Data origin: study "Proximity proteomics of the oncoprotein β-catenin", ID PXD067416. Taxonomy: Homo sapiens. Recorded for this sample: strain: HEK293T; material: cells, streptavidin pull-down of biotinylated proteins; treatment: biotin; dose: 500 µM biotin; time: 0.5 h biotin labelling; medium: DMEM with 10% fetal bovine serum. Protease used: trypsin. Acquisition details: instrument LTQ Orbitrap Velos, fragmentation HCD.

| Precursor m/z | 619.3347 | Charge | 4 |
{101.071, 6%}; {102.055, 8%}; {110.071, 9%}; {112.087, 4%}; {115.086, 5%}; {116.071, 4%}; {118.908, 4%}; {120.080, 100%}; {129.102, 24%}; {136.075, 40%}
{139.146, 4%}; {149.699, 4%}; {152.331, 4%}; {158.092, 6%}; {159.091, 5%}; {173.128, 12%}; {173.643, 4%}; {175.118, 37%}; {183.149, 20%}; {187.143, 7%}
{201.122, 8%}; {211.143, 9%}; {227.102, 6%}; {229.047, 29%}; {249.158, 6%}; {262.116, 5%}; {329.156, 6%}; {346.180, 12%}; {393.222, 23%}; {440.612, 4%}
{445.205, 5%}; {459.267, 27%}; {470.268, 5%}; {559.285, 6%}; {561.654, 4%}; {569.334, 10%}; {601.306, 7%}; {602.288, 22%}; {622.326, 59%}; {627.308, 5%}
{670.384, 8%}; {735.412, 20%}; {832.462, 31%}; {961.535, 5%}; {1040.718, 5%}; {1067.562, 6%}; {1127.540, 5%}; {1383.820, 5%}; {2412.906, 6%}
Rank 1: VRDVVTKYSNFVSFPLYLNGR (99%)
PTMs: none; Formula: C115H176N30O31; Precursor error: -0.8 ppm; Intensity explained: 65%; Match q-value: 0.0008; Stretches of unproven order: V1-V4, K7-Y8, S9-F14, N19-G20
Ion assignments: b2-NH3²⁺ at 120.080, y5 at 622.326, immonium Y at 136.075, y1 at 175.118, y7 at 832.462, y4 at 459.267, y6 at 735.412, int(PL-CO) at 183.149, int(VT-CO) at 173.128, y3 at 346.180, b5 at 569.334, int(PL) at 211.143, b6 at 670.384, int(VT) at 201.122, y3-NH3 at 329.156, y1-NH3 at 158.092, b8 at 961.535, int(NF) at 262.116, b4 at 470.268, immonium R-NH3 at 112.087